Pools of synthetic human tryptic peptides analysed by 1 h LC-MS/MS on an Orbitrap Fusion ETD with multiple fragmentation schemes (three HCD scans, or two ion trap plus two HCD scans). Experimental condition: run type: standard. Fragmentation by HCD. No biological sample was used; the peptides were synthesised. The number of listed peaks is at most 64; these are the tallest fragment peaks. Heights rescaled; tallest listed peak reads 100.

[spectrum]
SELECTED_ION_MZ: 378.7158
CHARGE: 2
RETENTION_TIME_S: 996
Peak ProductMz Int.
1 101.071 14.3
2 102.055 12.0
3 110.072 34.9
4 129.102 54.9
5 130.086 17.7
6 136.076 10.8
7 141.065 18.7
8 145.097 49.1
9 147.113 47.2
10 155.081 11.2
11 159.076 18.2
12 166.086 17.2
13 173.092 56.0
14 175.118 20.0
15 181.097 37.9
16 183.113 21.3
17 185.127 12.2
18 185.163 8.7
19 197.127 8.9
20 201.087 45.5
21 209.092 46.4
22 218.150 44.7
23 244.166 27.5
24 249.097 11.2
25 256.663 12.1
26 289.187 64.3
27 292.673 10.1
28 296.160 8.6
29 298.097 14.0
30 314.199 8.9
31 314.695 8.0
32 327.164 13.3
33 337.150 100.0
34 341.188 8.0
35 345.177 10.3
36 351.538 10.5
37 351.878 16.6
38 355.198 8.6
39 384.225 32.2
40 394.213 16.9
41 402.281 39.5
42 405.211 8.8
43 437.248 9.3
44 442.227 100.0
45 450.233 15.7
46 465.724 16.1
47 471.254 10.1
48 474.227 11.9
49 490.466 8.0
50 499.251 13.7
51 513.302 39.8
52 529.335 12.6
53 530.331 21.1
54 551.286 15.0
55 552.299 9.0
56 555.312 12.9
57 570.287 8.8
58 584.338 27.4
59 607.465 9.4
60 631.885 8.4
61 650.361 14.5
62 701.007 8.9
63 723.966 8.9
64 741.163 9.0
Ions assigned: 147.113 = y1 +K; 218.150 = y2 +A; 289.187 = y3 +A; 530.331 = y5 +QL; 129.102 = y1-H2O; 130.086 = y1-NH3; 513.302 = y5-NH3; 209.092 = b2-H2O; 337.150 = b3-H2O; 450.233 = b4-H2O; 102.055 = a1; 327.164 = a3; 384.225 = int QLAA; 101.071 = Imm-Q
Best candidate: EPQLAAK
ID confidence: 99%
Other possibilities: none close
Explained intensity: 37%; Precursor neutral mass: 755.417 Da